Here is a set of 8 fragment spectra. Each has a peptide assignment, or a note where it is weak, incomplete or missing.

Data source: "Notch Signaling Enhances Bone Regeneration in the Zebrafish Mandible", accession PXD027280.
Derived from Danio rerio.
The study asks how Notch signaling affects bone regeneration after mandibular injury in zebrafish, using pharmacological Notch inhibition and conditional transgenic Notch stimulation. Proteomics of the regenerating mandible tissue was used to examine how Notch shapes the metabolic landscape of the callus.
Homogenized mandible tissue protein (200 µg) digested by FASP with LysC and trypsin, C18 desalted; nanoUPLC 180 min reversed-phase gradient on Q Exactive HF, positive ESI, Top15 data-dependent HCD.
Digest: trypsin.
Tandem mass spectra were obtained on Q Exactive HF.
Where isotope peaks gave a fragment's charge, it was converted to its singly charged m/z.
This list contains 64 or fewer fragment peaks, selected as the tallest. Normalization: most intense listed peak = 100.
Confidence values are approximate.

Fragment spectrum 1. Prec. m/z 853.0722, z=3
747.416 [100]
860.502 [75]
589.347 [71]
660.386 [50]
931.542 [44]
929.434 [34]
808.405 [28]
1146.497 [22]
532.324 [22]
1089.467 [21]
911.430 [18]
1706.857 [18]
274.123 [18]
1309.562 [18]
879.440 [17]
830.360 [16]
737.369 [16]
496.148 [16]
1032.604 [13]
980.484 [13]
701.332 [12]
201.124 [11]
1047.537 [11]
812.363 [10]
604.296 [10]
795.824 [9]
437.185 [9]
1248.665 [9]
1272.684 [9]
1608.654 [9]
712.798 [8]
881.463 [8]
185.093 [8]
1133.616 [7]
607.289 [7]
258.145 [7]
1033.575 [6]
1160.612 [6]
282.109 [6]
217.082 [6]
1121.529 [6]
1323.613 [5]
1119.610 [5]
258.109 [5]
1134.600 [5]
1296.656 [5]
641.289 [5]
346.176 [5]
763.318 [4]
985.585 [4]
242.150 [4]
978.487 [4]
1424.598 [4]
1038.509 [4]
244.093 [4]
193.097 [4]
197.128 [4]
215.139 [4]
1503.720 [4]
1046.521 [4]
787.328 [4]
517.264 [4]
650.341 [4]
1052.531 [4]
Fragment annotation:
201.124 → int. LS
217.082 → int. DT
496.148 → int. C(+57.02)GYD
532.324 → y4
589.347 → y5
660.386 → y6
701.332 → b6
712.798 → b12++
747.416 → y7
763.318 → b13++
812.363 → b7-H2O
830.360 → b7
860.502 → y8
911.430 → b8-H2O
929.434 → b8
931.542 → y9
1032.604 → y10
1089.467 → b9
1133.616 → y11
1146.497 → b10
1248.665 → y12
1309.562 → b11
1424.598 → b12
1608.654 → b14-H2O
ID: EGLHYTEVC(+57.02)GYDTTALSAGPLFR, probability 0.99
Mass error: -0.3 ppm; Share of listed intensity explained: 66%; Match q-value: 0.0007; Precursor neutral mass: 2556.195 Da

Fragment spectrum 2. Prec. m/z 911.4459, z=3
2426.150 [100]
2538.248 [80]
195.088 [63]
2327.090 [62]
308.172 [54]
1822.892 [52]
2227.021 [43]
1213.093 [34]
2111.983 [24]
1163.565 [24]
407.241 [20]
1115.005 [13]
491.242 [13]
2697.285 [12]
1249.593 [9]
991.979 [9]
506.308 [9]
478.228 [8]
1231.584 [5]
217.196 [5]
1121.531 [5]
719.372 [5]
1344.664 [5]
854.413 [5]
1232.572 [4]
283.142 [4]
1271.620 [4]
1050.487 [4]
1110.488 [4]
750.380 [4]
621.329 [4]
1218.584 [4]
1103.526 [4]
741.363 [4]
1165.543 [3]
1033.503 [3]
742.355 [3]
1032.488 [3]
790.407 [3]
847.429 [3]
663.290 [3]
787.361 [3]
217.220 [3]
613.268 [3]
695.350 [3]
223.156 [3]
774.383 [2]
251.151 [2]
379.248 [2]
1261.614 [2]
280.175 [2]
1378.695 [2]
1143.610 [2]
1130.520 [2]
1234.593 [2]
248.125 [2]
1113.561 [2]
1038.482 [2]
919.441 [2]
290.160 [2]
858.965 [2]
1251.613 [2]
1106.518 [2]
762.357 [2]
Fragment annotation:
195.088 → b2
223.156 → int. HI-CO
251.151 → int. HI
280.175 → a3
290.160 → b3-H2O
308.172 → b3
379.248 → a4
407.241 → b4
491.242 → y4
506.308 → b5
621.329 → b6
663.290 → y6
750.380 → b7
762.357 → y7
854.413 → y16++
991.979 → y18++
1121.531 → b21++
1163.565 → y21++
1213.093 → y22++
1231.584 → y12-H2O
1232.572 → y12-NH3
1249.593 → y12
2111.983 → y19
2227.021 → y20
2538.248 → y23
ID: GHIVVDEFQNTSRPGVYAVGDVC(+57.02)GR, probability 0.90
Mass error: +0.8 ppm; Share of listed intensity explained: 55%; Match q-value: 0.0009; Precursor neutral mass: 2731.316 Da

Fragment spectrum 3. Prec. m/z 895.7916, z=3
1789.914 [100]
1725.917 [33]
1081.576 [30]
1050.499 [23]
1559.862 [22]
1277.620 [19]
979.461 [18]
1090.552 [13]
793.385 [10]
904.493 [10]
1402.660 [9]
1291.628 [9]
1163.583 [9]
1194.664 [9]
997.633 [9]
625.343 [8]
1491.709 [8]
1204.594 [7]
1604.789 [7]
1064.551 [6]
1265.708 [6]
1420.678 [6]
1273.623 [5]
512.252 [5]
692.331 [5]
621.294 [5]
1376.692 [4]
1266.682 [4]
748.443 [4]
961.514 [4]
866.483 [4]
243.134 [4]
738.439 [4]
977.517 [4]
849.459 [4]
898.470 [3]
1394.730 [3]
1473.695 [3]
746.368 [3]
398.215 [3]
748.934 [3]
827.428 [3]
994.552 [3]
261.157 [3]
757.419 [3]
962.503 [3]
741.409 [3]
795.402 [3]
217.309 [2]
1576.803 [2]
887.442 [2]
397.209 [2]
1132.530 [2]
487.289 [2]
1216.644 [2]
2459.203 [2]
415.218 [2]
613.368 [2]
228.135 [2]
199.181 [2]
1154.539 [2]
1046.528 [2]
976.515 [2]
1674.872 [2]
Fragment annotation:
261.157 → y2
398.215 → y3
512.252 → y4
613.368 → b5
625.343 → y5
738.439 → y6
746.368 → b14++
757.419 → b7
849.459 → y7-NH3
866.483 → y7
904.493 → b8
961.514 → b9
977.517 → y8-NH3
994.552 → y8
1064.551 → y9-NH3
1081.576 → y9
1090.552 → b10
1194.664 → y10
1204.594 → b11
1265.708 → y11
1273.623 → b12-H2O
1291.628 → b12
1394.730 → y12
1402.660 → b13-H2O
1420.678 → b13
1473.695 → b14-H2O
1491.709 → b14
1576.803 → a15
1604.789 → b15
ID: RLIETSGFGENSEAISQQILNHNK, probability 0.99
Mass error: +0.4 ppm; Share of listed intensity explained: 37%; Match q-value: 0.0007; Precursor neutral mass: 2684.353 Da

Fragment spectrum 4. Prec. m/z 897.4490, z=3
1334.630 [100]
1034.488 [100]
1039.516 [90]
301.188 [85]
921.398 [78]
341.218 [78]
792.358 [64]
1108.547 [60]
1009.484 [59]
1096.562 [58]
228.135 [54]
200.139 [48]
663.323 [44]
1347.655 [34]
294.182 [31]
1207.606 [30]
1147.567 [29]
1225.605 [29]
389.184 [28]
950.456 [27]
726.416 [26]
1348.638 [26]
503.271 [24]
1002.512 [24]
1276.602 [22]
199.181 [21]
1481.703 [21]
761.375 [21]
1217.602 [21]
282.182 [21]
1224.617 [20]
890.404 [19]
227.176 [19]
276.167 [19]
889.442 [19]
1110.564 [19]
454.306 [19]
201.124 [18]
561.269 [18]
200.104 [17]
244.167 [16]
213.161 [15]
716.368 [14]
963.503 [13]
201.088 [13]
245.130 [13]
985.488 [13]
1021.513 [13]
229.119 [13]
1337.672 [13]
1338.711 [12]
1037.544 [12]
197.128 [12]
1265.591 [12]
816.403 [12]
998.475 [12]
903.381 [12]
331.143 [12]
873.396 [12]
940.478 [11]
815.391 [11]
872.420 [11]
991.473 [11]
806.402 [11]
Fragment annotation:
200.139 → a2
228.135 → b2
341.218 → b3
454.306 → b4
663.323 → y6
792.358 → y7
816.403 → y15-NH3++
903.381 → y8-H2O
921.398 → y8
1009.484 → y19-NH3++
1034.488 → y9
1147.567 → y10
1276.602 → y11
1347.655 → y12
ID: NILIMAGEEASTIAEIIEEC(+57.02)GGLEK, probability 0.90
Mass error: +2.3 ppm; Share of listed intensity explained: 35%; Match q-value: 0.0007; Precursor neutral mass: 2689.325 Da

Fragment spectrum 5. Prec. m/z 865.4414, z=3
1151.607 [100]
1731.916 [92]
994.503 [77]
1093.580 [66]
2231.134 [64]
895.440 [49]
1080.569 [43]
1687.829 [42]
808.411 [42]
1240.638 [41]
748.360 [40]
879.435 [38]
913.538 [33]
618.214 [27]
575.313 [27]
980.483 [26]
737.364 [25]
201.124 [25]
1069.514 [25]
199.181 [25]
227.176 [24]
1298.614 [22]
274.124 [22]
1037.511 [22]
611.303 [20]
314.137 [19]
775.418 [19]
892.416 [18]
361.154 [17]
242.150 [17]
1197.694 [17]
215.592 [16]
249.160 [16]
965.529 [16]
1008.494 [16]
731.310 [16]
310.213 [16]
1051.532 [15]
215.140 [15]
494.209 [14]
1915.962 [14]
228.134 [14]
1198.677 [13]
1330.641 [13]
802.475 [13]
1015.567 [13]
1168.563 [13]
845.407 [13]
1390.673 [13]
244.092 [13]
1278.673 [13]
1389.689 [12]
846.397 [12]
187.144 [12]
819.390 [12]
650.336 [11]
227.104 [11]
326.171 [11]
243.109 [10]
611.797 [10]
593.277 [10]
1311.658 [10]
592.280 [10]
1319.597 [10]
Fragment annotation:
244.092 → b2
618.214 → b6-NH3
731.310 → b7-NH3
1080.569 → y10
1151.607 → y11
1330.641 → b12
ID: QDGGNYILQLNNIAGSQTVQFSVK, probability 0.60; other, probability 0.40
Precursor neutral mass: 2593.302 Da

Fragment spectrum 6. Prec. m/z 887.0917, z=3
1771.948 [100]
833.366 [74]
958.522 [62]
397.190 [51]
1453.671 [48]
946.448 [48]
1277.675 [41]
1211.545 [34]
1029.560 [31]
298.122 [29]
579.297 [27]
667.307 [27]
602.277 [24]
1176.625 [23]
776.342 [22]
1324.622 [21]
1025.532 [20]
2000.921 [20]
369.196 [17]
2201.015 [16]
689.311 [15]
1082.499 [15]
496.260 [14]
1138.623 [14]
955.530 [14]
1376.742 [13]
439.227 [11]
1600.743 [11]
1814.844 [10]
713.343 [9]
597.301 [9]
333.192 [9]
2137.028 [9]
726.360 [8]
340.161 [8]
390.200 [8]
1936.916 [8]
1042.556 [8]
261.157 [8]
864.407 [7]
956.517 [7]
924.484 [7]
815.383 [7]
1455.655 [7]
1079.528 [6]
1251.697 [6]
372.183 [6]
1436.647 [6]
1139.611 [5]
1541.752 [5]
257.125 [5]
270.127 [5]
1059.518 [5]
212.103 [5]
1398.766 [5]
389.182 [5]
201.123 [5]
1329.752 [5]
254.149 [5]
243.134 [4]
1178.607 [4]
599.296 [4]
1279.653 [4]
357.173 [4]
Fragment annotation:
261.157 → y2
372.183 → y3-H2O
390.200 → y3
602.277 → y5
689.311 → y6
776.342 → y7
833.366 → y8
946.448 → y9
1059.518 → y10
1082.499 → b9
1211.545 → b10
1324.622 → b11
1436.647 → b12-NH3
1453.671 → b12
1600.743 → b13
2137.028 → b19-H2O
ID: AFNEQQHQVELEFLIGSSPDENK, probability 0.99
Mass error: -1.1 ppm; Share of listed intensity explained: 33%; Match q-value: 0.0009; Precursor neutral mass: 2658.253 Da

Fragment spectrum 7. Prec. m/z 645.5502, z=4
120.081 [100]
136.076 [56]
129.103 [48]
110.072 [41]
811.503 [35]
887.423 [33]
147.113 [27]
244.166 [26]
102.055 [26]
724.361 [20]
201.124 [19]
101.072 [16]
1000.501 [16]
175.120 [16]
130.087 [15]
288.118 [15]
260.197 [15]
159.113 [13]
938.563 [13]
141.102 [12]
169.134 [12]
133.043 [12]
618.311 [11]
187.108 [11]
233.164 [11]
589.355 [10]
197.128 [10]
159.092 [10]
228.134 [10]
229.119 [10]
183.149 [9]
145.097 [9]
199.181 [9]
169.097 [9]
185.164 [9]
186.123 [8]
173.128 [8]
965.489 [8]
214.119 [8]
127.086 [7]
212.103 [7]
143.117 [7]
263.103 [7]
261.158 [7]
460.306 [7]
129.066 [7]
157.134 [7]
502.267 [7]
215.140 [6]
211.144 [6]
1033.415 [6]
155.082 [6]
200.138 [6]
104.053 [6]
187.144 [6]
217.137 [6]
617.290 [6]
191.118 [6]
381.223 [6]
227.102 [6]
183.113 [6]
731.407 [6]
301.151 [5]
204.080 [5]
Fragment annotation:
102.055 → E immonium
104.053 → M immonium
110.072 → H immonium
120.081 → F immonium
129.103 → y1-H2O
130.087 → y1-NH3
136.076 → Y immonium
147.113 → y1
187.144 → int. LT-CO
191.118 → y3++
197.128 → int. LT-H2O
201.124 → int. ID-CO
215.140 → int. LT
229.119 → int. ID
233.164 → int. FL-CO
244.166 → y2
261.158 → int. FL
263.103 → int. DF
288.118 → int. TAD
381.223 → y3
502.267 → b4
617.290 → b5
724.361 → y6
887.423 → y7
1000.501 → y8
ID: KMEIDNGEDLTADFLYDEVHPK, probability 0.90
Mass error: -7.0 ppm; Share of listed intensity explained: 59%; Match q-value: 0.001; Precursor neutral mass: 2578.172 Da

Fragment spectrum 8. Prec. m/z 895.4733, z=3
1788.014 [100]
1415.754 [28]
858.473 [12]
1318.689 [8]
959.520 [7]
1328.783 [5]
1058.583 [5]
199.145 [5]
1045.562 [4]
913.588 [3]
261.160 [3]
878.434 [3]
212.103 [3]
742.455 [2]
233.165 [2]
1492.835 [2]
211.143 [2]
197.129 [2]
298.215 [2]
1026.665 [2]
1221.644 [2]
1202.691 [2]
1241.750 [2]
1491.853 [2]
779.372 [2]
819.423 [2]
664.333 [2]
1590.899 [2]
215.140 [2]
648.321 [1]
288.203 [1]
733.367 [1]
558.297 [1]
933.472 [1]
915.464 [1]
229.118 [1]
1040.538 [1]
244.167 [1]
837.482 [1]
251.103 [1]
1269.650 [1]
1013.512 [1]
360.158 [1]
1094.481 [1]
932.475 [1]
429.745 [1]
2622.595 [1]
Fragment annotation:
233.165 → a2
261.160 → b2
429.745 → y8++
558.297 → int. PPYVT
648.321 → y6
858.473 → y8
959.520 → y9
1040.538 → b10-H2O
1058.583 → b10
1221.644 → y11
1269.650 → b12
1318.689 → y12
1415.754 → y13
ID: FLVLGDWGGLPNPPYVTPIETATAR, probability 0.90
Mass error: -1.1 ppm; Share of listed intensity explained: 31%; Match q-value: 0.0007; Precursor neutral mass: 2683.398 Da